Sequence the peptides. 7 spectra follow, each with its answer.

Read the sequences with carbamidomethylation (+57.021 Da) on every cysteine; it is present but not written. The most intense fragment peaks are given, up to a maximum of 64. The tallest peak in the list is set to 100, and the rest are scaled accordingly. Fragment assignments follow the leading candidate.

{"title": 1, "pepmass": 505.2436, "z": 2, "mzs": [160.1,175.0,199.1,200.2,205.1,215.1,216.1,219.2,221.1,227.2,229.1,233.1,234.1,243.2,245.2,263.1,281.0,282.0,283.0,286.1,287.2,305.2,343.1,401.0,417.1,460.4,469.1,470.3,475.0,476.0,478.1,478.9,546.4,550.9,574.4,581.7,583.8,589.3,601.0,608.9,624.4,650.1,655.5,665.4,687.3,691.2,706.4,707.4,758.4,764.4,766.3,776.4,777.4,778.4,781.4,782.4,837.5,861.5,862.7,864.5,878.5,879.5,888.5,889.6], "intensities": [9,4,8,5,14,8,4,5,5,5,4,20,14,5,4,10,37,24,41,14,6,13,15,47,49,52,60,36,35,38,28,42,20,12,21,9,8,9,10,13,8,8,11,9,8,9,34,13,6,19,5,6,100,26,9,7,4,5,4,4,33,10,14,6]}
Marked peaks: 305.2 -> y3, 546.4 -> y5, 706.4 -> y6, 777.4 -> y7, 878.5 -> y8, 233.1 -> b2, 776.4 -> b7, 861.5 -> y8-NH3, 215.1 -> b2-H2O, 286.1 -> b3-H2O, 687.3 -> b6-H2O, 758.4 -> b7-H2O, 205.1 -> a2, 707.4 -> y6 M+1, 778.4 -> y7 M+1, 879.5 -> y8 M+1
Plausible peptides:
#1 MTACQLASK [99%]

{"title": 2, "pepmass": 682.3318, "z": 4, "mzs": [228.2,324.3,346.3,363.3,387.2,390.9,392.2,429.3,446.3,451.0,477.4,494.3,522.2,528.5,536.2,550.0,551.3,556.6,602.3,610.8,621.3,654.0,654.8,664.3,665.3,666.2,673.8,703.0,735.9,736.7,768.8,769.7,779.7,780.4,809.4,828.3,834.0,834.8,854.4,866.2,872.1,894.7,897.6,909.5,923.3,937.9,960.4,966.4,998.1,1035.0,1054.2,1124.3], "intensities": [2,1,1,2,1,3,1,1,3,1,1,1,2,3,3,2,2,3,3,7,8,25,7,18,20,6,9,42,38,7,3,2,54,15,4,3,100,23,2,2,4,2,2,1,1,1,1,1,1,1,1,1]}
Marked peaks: 528.5 -> y10^2+, 834.0 -> y15^2+, 556.6 -> y15^3+, 610.8 -> y16^3+, 703.0 -> y18^3+, 735.9 -> y19^3+, 228.2 -> b3, 522.2 -> b5, 621.3 -> b6, 654.0 -> b11^2+ or y17^3+, 779.7 -> b13^2+ or y20^3+
Plausible peptides:
#1 GGIYMVFEYMDHDLTGLADRPGLR [90%]

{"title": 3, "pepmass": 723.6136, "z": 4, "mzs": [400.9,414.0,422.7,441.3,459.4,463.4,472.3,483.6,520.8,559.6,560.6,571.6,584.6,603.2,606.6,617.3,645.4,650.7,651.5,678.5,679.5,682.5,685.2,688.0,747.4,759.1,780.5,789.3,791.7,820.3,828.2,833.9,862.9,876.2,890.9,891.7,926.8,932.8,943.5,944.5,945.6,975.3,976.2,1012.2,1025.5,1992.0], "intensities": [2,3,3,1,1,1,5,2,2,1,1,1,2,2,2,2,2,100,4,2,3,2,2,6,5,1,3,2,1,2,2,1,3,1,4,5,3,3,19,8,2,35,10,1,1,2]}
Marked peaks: 789.3 -> y14^2+, 862.9 -> y15^2+, 926.8 -> y17^2+, 975.3 -> y18^2+, 650.7 -> y18^3+, 747.4 -> b6, 422.7 -> b7^2+, 943.5 -> b8, 944.5 -> b8 M+1
Plausible peptides:
#1 YHDTETPVPAGFQPEQLTHLASSLPR [90%]

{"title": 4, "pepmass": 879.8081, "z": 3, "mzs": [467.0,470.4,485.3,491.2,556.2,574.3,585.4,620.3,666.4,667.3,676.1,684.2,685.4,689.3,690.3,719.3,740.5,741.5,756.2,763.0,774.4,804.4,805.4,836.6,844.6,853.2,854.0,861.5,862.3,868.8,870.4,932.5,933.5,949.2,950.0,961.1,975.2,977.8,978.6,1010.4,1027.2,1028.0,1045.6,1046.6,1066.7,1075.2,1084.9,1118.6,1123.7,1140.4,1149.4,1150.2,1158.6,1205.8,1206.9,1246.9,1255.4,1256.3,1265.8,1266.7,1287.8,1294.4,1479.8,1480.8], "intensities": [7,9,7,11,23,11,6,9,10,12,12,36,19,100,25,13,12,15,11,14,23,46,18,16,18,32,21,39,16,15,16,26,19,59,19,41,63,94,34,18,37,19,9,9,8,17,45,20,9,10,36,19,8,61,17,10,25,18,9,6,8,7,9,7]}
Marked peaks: 491.2 -> y4, 689.3 -> y6, 804.4 -> y7, 932.5 -> y8, 467.0 -> y8^2+, 1045.6 -> y9, 1158.6 -> y10, 1287.8 -> y11, 949.2 -> y17^2+, 977.8 -> y18^2+, 1027.2 -> y19^2+, 1084.9 -> y20^2+, 1149.4 -> y21^2+, 1205.8 -> y22^2+, 1255.4 -> y23^2+, 470.4 -> b4, 585.4 -> b5, 684.2 -> b6, 741.5 -> b7, 1123.7 -> b11, 676.1 -> b13^2+, 1479.8 -> b14, 740.5 -> b14^2+, 853.2 -> b16^2+, 975.2 -> b18^2+, 574.3 -> y5-H2O, 666.4 -> b6-H2O, 844.6 -> b16-H2O^2+, 685.4 -> b6 M+1, 690.3 -> y6 M+1, 805.4 -> y7 M+1, 933.5 -> y8 M+1, 1480.8 -> b14 M+1
Plausible peptides:
#1 KVIEDVGPGVENIELIKDPTNTTR [99%]

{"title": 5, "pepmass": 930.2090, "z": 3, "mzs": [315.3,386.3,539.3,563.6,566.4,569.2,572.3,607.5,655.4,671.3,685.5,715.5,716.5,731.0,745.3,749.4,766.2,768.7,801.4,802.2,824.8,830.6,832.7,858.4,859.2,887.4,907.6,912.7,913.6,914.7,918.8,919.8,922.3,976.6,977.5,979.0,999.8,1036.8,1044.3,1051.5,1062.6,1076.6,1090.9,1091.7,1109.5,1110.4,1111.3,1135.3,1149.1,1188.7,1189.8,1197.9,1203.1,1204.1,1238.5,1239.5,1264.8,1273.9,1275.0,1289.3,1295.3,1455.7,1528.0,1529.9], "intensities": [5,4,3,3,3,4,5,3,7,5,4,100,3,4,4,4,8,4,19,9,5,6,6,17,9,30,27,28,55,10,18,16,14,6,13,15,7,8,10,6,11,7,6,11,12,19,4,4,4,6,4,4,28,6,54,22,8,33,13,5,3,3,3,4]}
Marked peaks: 315.3 -> y3, 386.3 -> y4, 572.3 -> y5, 685.5 -> y6, 832.7 -> y7, 976.6 -> y9, 1188.7 -> y11, 977.5 -> y19^2+, 801.4 -> b18^2+, 979.0 -> b22^2+, 1109.5 -> b24^2+, 1189.8 -> y11 M+1
Plausible peptides:
#1 VIGGAIGGPLIAASPVQVIVGSFIWAAPK [90%]

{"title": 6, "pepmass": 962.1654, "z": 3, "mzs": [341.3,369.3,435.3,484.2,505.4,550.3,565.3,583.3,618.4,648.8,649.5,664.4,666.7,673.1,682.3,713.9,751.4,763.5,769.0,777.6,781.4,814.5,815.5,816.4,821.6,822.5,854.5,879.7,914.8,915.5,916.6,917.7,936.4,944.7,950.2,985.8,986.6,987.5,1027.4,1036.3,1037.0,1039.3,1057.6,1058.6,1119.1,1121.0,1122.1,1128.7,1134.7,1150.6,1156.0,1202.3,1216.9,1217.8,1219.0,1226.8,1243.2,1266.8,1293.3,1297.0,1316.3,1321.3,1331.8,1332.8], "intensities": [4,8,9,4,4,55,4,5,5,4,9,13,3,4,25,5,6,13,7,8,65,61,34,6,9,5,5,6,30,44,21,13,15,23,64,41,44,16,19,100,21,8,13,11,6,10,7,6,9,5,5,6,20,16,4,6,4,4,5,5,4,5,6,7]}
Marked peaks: 505.4 -> y4, 618.4 -> y5, 814.5 -> y7, 915.5 -> y8, 986.6 -> y9, 1057.6 -> y10, 1128.7 -> y11, 777.6 -> y15^2+, 435.3 -> b4, 821.6 -> b8, 1331.8 -> b12, 914.8 -> b17^2+, 950.2 -> b18^2+, 985.8 -> b19^2+, 1036.3 -> b20^2+, 1226.8 -> b11-H2O, 1027.4 -> b20-H2O^2+ or b20-NH3^2+, 815.5 -> y7 M+1, 822.5 -> b8 M+1, 916.6 -> y8 M+1, 987.5 -> y9 M+1, 1058.6 -> y10 M+1
Plausible peptides:
#1 VHVVPAFAPYYSPQAEAAATPVLCVAR [90%]

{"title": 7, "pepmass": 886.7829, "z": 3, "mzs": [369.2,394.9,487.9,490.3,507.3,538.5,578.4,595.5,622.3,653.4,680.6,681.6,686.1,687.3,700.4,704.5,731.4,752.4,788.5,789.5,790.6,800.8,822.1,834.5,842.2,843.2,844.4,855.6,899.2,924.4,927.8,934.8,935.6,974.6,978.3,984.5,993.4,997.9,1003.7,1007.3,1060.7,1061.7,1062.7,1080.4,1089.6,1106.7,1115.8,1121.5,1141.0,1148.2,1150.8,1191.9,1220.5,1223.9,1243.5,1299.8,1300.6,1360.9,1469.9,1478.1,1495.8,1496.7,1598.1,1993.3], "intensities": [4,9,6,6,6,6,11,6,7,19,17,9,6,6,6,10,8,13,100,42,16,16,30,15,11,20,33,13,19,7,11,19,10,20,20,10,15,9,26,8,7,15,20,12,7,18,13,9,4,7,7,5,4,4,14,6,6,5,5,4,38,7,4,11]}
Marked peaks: 507.3 -> y4, 578.4 -> y5, 788.5 -> y7, 394.9 -> y7^2+, 974.6 -> y8, 487.9 -> y8^2+, 1061.7 -> y9, 595.5 -> y10^2+, 899.2 -> y16^2+, 934.8 -> y17^2+, 978.3 -> y18^2+, 1080.4 -> y20^2+, 1115.8 -> y21^2+, 704.5 -> b7, 1060.7 -> b11, 1469.9 -> b15, 1598.1 -> b16, 843.2 -> b17^2+, 984.5 -> b19^2+, 490.3 -> y4-NH3, 686.1 -> y12-H2O^2+, 1106.7 -> y21-H2O^2+, 844.4 -> b9-H2O, 789.5 -> y7 M+1
Plausible peptides:
#1 EVLSAGFSAPTPIQAQSWPIAM(+15.99)QGR [99%]

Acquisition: The sample derives from Arabidopsis thaliana. Digest: trypsin. Spectra from LTQ Orbitrap Velos. Fragments were measured at unit resolution, so match them within 0.5 m/z.